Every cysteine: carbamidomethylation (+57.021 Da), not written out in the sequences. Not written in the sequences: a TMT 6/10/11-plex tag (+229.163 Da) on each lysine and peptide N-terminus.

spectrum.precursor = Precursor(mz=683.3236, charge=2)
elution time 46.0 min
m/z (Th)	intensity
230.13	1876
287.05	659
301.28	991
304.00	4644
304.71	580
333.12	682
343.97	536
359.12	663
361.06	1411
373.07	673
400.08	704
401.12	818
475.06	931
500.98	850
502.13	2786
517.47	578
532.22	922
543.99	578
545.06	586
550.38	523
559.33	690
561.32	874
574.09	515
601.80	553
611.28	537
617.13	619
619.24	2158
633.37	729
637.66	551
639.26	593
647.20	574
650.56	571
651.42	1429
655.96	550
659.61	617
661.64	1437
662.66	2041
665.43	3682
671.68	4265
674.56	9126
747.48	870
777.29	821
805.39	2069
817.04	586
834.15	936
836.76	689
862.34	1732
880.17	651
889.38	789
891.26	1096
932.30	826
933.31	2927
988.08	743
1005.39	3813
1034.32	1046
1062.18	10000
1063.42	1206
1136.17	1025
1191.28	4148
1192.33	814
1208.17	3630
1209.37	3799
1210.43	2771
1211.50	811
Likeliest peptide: MNGSWGAEER (prob. 0.99)
Mods: only the fixed ones; Mass error: -1.4 ppm; Intensity explained: 50%; Cleavages seen: 9 of 9; Protein: Galectin-4 (Lgals4, Q8K419); Species: Mus musculus; Peptide ends: one end was not made by the enzyme
Ions assigned: 304.00 y2, 561.32 y5, 834.15 y7, 891.26 y8, 1005.39 y9, 361.06 b1, 475.06 b2, 532.22 b3, 619.24 b4, 805.39 b5, 862.34 b6, 933.31 b7, 1062.18 b8, 1191.28 b9, 287.05 y2-NH3, 543.99 y5-NH3, 333.12 a1, 777.29 a5, 1034.32 a8, 674.56 precursor-H2O 2+, 1192.33 b9 isotope

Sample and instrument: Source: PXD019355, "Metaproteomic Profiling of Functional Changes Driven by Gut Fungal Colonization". Derived from Mus musculus. Peptides were produced with trypsin as the protease. Instrument and fragmentation method: Orbitrap Fusion Lumos, CID. The fragment scans are low resolution (about ±0.5 m/z).